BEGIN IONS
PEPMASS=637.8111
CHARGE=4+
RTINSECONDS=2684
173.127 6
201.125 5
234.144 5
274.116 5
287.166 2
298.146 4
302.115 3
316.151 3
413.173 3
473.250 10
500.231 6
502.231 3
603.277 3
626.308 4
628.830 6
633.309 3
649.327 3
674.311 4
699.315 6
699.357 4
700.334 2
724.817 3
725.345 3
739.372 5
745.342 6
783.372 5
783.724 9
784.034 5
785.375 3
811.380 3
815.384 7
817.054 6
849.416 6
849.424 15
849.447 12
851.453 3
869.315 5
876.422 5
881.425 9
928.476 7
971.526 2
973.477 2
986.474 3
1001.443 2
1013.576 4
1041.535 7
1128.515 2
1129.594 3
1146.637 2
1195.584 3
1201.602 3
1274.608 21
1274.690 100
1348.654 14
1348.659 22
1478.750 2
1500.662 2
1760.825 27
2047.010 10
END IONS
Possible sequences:
* VTDWTGKPWEPGC(cam)GKPAAHPNSR | good, 90%
Modifications: carbamidomethylation on C13
Monoisotopic mass: 2547.2077 Da
Precursor mass error: +3.0 ppm
Share of listed intensity explained: 33%
Bonds covered: 10 of 22
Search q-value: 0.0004
Precursor neutral mass: 2547.215 Da
Fragment assignments:
a2 173.127
b2 201.125
b3 316.151
y4 473.250
int PGC(cam)GK 500.231
b4 502.231
b5 603.277
y12^2 626.308
precursor-18^4 633.309
y18^3 649.327
y21^3 783.372
y22^3 817.054
y8 849.424
y18^2 973.477
precursor^2 1274.608
y13 1348.654
y16 1760.825
y19 2047.010

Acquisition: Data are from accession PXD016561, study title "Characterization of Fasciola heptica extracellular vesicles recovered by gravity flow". This one is from Fasciola hepatica. Sample details: material: extracellular vesicles from excretory-secretory products; time: adult stage, 5 h culture; extract: gravity flow dialysis isolation. Enzyme used for proteolysis: trypsin.